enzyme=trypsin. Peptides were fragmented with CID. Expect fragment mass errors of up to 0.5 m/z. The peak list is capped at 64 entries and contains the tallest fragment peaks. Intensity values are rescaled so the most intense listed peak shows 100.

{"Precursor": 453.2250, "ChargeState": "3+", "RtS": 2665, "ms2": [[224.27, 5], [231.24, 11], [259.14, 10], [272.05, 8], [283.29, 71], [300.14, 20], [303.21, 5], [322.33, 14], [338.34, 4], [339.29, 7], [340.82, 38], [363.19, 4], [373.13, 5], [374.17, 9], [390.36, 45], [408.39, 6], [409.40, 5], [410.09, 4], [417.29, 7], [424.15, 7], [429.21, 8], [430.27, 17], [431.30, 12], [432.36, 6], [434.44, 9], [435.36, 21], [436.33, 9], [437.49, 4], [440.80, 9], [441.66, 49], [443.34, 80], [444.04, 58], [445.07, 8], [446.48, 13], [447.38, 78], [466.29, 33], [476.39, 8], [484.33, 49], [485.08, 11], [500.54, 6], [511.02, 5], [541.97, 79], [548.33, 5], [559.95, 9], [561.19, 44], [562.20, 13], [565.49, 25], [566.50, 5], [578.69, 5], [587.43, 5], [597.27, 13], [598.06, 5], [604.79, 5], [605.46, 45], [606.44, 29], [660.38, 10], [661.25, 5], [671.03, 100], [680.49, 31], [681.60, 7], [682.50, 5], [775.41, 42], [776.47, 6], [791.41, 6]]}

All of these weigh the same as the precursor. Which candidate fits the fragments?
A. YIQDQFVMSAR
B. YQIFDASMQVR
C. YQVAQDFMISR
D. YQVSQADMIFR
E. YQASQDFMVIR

Answer: D

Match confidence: secure, 99%
Identified fragments:
322.33 y2
339.29 b6²⁺
435.36 y3
440.80 y7²⁺
447.38 precursor-H2O³⁺
484.33 y8²⁺